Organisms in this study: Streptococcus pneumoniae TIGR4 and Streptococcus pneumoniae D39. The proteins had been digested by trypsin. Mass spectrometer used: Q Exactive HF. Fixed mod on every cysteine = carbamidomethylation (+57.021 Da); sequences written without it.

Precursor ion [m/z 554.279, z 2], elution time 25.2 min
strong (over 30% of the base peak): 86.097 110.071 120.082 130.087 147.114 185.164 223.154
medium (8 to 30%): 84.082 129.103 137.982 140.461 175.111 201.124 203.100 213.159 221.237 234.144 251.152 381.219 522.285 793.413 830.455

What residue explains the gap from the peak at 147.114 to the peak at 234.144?
Gap of 87.030 observed, consistent with residue mass 87.032 for serine (S).

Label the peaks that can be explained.
84.082,immonium K-NH3
86.097,immonium L/I
110.071,immonium H
120.082,immonium F
129.103,y1-H2O
130.087,y1-NH3
147.114,y1
201.124,LS internal
223.154,a2
234.144,y2
251.152,b2
381.219,y3
793.413,y7-CH4SO

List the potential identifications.
HIM[Oxidation]LSEFSK, 98%

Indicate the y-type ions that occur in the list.
y1, y2 and y3.